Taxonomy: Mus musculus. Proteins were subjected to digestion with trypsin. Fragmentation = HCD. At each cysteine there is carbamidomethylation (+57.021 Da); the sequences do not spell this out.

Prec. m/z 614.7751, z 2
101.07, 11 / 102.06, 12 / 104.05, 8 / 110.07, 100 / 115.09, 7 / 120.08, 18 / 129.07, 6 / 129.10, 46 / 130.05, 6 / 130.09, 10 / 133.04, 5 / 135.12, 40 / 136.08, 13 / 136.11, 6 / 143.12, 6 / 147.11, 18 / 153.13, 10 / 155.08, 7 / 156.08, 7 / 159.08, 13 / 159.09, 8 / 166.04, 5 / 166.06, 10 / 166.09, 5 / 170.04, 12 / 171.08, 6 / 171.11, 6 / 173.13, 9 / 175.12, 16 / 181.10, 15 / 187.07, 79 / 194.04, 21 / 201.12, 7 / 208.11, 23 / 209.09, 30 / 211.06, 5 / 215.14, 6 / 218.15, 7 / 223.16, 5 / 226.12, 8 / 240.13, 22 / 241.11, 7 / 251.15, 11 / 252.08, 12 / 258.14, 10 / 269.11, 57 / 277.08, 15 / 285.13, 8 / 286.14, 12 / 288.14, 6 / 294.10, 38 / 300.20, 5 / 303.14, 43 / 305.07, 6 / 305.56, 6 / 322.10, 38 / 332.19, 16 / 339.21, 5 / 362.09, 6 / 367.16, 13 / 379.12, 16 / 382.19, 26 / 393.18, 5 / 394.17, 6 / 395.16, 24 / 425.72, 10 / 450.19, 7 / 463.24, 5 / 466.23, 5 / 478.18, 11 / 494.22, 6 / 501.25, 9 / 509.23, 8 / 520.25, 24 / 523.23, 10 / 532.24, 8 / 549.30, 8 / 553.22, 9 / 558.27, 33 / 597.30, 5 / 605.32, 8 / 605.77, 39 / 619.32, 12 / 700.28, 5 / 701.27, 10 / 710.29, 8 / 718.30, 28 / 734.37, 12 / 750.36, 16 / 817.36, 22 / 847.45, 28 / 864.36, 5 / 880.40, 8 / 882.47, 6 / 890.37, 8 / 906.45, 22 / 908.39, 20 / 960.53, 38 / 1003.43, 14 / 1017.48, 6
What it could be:
1. QPGEVCGPTHF - 0.99
PTMs: only the fixed ones
Calculated mass: 1227.5343 Da
Precursor error: +1.1 ppm
Cleavages seen: 7 of 10
Protein match: Basement membrane-specific heparan sulfate proteoglycan core protein (Hspg2, Q05793)
Location: 363-373
Taxon: Mus musculus
Neutral mass: 1227.536 Da
Specificity: one end was not made by the enzyme
Order not fixed by the main ion series: Q1-P2, G3-E4, P8-T9
Peak identities: 166.09 y1 +F | 303.14 y2 +H | 501.25 y4 +PT | 558.27 y5 +G | 718.30 y6 +C | 817.36 y7 +V | 1003.43 y9 +GE | 226.12 b2 +QP | 532.24 b10(2+) | 285.13 y2-H2O | 700.28 y6-H2O | 208.11 b2-H2O | 209.09 b2-NH3 | 394.17 b4-H2O | 395.16 b4-NH3 | 494.22 b5-NH3 | 710.29 b7-H2O | 908.39 b9-H2O | 523.23 b10-H2O(2+) | 101.07 a1 | 605.77 precursor-H2O(2+) | 286.14 internal GEV | 393.18 internal GPTH | 102.06 Imm-E | 110.07 Imm-H | 120.08 Imm-F | 133.04 Imm-C(cam)